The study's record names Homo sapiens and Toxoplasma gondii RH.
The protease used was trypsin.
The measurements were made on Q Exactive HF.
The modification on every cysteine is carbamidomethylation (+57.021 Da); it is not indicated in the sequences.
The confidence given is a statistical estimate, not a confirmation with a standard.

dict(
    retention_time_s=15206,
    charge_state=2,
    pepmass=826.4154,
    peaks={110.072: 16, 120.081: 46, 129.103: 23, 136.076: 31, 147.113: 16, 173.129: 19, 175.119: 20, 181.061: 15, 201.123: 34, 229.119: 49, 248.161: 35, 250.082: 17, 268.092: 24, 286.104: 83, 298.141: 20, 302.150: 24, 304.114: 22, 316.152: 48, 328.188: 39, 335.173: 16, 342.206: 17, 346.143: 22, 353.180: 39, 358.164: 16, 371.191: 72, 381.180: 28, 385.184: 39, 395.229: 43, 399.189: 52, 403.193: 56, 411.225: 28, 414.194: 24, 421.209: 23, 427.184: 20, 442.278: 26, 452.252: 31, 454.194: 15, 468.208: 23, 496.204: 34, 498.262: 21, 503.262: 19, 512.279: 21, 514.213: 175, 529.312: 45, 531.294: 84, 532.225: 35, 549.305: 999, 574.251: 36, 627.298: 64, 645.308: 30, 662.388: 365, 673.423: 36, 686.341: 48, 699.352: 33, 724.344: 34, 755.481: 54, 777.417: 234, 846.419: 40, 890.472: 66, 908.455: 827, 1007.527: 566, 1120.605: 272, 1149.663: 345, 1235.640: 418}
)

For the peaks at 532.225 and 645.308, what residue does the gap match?
For a gap of 113.083, the match is leucine or isoleucine (L/I), with residue mass 113.084.

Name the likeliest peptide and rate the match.
ESSIDLVMDLPGFTK, 99%

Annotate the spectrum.
* 120.081 = imm(F)
* 129.103 = y1-18
* 147.113 = y1
* 173.129 = internal SI-28
* 201.123 = internal SI
* 229.119 = internal ID
* 248.161 = y2
* 286.104 = b3-18
* 298.141 = internal SID-18
* 302.150 = internal PGF
* 304.114 = b3
* 316.152 = internal SID
* 328.188 = internal DLV
* 346.143 = internal VMD
* 395.229 = y3
* 399.189 = b4-18
* 452.252 = y4
* 514.213 = b5-18
* 531.294 = y5-18
* 532.225 = b5
* 549.305 = y5
* 627.298 = b6-18
* 645.308 = b6
* 662.388 = y6
* 777.417 = y7
* 908.455 = y8
* 1007.527 = y9
* 1120.605 = y10
* 1235.640 = y11

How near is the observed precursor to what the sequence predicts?
Referenced to the computed m/z of 826.4160, the error is -0.7 ppm.

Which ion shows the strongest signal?
m/z 549.305 is y5: the last 5 residues (PGFTK), charge 1+.

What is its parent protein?
Heat shock protein (BN1205_022700, A0A125YY58, Toxoplasma gondii), residues 73 to 87.

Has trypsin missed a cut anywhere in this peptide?
None present.